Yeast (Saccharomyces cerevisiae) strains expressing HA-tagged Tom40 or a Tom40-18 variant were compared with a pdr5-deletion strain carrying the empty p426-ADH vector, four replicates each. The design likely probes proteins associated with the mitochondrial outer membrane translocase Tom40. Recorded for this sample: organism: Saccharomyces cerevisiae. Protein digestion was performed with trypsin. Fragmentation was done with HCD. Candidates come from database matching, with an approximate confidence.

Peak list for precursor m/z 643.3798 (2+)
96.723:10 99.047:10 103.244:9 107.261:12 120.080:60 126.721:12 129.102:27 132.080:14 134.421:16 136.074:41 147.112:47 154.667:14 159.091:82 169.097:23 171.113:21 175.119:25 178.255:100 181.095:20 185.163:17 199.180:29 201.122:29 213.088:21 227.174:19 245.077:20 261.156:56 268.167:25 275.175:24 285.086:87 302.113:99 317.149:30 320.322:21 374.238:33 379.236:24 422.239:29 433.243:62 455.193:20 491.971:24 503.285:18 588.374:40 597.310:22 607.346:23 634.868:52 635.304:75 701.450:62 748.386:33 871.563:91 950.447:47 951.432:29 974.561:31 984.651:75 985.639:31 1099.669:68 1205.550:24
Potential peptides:
#1 WDLGLLTLINK [99%]
Elemental formula: C61H100N14O16
Calculated mass: 1284.7442 Da
Precursor error: +0.7 ppm
Bond coverage: 8 of 10
Neutral mass: 1284.745 Da
Residues whose order the peaks leave open: G4-L5, T7-L8
Marked peaks: 129.102 (y1-H2O); 147.112 (y1); 159.091 (imm W); 261.156 (y2); 302.113 (b2); 374.238 (y3); 588.374 (y5); 634.868 (prec-NH3²⁺); 701.450 (y6); 871.563 (y8); 984.651 (y9); 1099.669 (y10)